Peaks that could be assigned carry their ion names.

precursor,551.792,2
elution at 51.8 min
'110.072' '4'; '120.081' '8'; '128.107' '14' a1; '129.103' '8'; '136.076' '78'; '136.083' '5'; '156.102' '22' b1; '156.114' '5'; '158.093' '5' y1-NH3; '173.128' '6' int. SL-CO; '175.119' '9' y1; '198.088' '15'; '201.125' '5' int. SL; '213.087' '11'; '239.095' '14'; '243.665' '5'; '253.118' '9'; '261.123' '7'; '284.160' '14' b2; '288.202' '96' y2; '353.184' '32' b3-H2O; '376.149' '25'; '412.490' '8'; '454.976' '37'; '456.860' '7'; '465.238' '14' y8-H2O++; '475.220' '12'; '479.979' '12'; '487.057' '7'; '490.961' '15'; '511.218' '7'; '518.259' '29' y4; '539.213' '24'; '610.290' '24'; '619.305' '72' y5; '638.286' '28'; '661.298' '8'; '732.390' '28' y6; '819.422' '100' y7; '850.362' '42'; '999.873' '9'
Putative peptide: (ac)-LQSLTDDLR
Assignment confidence: 0.99
Chemical formula: C46H79N13O18
Share of listed intensity explained: 51%
Species: Homo sapiens
Order not shown by the fragments: none

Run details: Species: Homo sapiens. Enzyme used for proteolysis: trypsin. Fragmentation technique: HCD.